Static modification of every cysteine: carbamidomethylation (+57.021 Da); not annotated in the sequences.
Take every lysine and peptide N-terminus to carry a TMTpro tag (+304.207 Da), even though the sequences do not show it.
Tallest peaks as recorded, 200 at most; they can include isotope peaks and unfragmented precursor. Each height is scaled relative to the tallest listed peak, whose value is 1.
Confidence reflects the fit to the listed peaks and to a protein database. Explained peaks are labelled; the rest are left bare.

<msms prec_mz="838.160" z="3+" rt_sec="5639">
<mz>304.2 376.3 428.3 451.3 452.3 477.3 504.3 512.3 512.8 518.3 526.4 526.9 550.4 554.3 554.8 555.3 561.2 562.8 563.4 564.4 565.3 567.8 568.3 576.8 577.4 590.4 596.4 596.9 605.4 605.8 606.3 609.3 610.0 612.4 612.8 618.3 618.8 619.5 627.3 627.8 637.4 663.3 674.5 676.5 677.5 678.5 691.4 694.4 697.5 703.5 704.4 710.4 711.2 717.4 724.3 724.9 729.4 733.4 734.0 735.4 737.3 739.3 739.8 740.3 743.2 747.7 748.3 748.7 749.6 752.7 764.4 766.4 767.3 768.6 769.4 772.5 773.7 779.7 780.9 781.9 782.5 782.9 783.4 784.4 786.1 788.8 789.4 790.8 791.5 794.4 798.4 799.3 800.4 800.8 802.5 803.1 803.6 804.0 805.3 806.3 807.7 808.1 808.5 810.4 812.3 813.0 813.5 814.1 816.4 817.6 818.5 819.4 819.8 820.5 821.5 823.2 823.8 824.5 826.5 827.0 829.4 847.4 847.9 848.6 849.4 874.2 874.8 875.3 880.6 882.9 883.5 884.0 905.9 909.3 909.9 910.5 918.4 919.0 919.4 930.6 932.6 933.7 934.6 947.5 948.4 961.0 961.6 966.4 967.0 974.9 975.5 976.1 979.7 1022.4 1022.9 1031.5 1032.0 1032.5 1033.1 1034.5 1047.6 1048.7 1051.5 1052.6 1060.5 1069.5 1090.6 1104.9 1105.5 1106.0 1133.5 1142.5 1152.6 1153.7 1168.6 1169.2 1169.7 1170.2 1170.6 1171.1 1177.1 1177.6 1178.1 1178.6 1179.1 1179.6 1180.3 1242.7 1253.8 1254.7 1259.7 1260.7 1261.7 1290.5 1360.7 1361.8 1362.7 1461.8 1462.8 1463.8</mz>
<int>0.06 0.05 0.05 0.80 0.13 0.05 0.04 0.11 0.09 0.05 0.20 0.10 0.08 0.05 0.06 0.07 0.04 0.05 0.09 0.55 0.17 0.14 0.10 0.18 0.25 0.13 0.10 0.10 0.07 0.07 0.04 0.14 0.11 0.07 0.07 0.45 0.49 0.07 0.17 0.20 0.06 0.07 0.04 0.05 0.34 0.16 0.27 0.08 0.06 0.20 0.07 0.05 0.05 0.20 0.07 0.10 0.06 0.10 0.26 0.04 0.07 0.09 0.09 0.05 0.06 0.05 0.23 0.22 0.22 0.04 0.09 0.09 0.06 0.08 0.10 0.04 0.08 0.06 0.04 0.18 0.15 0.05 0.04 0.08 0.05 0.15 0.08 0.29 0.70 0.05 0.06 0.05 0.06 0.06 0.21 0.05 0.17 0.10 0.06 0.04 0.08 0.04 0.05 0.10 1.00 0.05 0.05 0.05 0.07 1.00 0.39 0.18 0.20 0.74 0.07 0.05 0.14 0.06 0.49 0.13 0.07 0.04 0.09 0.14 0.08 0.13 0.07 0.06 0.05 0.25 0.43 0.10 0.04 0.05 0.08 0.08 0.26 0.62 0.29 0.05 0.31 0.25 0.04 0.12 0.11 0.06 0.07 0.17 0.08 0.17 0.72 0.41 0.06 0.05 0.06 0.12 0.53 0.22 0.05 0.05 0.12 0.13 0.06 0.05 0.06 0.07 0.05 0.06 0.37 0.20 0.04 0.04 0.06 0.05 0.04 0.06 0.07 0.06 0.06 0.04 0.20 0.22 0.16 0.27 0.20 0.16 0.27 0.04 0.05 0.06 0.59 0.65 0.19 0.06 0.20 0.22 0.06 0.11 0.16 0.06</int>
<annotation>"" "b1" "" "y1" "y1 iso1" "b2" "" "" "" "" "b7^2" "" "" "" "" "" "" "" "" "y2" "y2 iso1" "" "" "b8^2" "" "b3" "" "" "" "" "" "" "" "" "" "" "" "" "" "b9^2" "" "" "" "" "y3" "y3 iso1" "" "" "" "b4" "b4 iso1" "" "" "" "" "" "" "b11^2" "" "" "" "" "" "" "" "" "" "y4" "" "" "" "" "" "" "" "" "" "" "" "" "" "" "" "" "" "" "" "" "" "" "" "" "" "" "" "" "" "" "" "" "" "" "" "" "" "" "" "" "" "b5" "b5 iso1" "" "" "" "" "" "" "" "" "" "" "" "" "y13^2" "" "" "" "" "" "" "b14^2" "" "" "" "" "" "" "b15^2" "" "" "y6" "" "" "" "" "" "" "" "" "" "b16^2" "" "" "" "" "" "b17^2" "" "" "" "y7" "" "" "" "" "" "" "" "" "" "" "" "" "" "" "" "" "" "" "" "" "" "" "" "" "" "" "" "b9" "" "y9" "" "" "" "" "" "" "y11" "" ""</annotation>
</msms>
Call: ATLLNPHTTPDDLAALLK
How sure: 99%
Also possible: -
Elemental formula: C101[13C]14H192N24[15N]4O33
Calculated mass: 2511.4558 Da
Bonds covered: 14 of 17
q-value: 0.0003
Precursor neutral mass: 2511.458 Da
Order taken from the database: P6-H7, P10-D11, L13-A14

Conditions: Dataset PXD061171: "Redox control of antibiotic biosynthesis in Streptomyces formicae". The sample was prepared from Streptomyces formicae. Recorded for this sample: material: whole-cell biomass; medium: SFM agar; time: 5 days growth. The proteins underwent trypsin digestion. Which instrument and fragmentation? Orbitrap Eclipse and CID. The fragment scans are low resolution (about ±0.5 m/z).